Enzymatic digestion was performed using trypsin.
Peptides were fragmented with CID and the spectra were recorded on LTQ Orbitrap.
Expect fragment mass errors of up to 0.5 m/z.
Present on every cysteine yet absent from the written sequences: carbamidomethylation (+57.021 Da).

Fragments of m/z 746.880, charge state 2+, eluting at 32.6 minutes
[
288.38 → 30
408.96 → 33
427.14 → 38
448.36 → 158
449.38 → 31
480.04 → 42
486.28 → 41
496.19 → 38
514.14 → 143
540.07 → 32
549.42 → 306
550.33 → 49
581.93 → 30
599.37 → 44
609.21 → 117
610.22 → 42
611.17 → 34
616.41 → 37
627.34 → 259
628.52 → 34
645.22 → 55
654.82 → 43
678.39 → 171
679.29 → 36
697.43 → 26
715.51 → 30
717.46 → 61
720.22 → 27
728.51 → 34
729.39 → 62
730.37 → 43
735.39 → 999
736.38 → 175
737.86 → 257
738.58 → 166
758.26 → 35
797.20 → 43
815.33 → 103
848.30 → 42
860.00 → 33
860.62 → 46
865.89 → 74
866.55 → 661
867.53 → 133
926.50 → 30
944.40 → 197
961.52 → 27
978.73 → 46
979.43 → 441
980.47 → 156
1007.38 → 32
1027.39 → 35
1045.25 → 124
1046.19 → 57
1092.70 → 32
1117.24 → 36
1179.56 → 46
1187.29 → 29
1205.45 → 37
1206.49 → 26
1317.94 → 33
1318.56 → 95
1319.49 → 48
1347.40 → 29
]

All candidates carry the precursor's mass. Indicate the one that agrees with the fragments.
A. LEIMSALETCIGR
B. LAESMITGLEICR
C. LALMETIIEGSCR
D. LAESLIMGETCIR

The answer is LAESLIMGETCIR, option D. The counts of b and y ions that match are 5 for A, 9 for B, 2 for C and 18 for D.

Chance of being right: 99%
Peak identities:
448.36 → y3
449.38 → y3 13C
486.28 → a5
496.19 → b5-H2O
514.14 → b5
549.42 → y4
550.33 → y4 13C
599.37 → a6
609.21 → b6-H2O
610.22 → b6-H2O 13C
627.34 → b6
628.52 → b6 13C
654.82 → y11(2+)
678.39 → y5
679.29 → y5 13C
735.39 → y6
736.38 → y6 13C
737.86 → parent-H2O(2+)
758.26 → b7
815.33 → b8
848.30 → y7-H2O
866.55 → y7
867.53 → y7 13C
926.50 → b9-H2O
944.40 → b9
961.52 → y8-H2O
979.43 → y8
980.47 → y8 13C
1027.39 → b10-H2O
1045.25 → b10
1046.19 → b10 13C
1092.70 → y9
1179.56 → y10
1205.45 → b11
1206.49 → b11 13C
1318.56 → b12
1319.49 → b12 13C